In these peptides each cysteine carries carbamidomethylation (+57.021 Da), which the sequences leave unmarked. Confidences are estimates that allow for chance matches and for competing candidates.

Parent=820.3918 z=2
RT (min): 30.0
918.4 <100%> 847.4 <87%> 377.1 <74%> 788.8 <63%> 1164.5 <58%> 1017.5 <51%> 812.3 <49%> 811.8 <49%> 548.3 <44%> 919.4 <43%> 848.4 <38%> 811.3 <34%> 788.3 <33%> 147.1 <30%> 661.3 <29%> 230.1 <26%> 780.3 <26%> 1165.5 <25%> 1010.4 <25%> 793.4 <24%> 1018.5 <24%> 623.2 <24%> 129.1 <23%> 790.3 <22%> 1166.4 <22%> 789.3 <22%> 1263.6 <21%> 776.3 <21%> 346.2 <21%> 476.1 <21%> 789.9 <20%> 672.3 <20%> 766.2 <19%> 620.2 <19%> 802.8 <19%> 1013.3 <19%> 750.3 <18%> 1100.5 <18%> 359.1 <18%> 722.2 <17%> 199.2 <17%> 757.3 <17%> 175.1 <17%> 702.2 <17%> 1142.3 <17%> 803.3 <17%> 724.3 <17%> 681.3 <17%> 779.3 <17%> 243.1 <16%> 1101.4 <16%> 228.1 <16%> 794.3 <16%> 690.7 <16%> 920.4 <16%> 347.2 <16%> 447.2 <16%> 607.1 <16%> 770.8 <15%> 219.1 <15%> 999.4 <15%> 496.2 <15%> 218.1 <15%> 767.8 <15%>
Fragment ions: 129.1 (y1-H2O); 147.1 (y1); 218.1 (y2); 230.1 (b2); 346.2 (y3); 359.1 (b3-H2O); 377.1 (b3); 447.2 (y4); 476.1 (b4); 548.3 (y5); 623.2 (b5); 661.3 (y6); 722.2 (b6); 776.3 (b7-NH3); 790.3 (y7); 793.4 (b7); 794.3 (b7+i); 811.3 (prec-H2O²⁺); 812.3 (prec-NH3²⁺); 847.4 (y8); 848.4 (y8+i); 918.4 (y9); 919.4 (y9+i); 1017.5 (y10); 1018.5 (y10+i); 1164.5 (y11); 1165.5 (y11+i); 1263.6 (y12)
Best candidate: DNM[+15.9949]VM[+15.9949]VAGEITTQAK
Match probability: 99%
Mods: oxidation on M3 and oxidation on M5
Chemical formula: C66H114N18O26S2
Calculated monoisotopic mass: 1638.7593 Da
Precursor error: +5.9 ppm
Matched intensity: 57%
Backbone bonds with an ion: 13 of 14
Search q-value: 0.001
Observed mass: 1638.769 Da

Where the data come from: Proteins were cut into peptides with trypsin. Data were collected on Orbitrap Fusion. Fragment masses are of low resolution, good to about 0.5 m/z.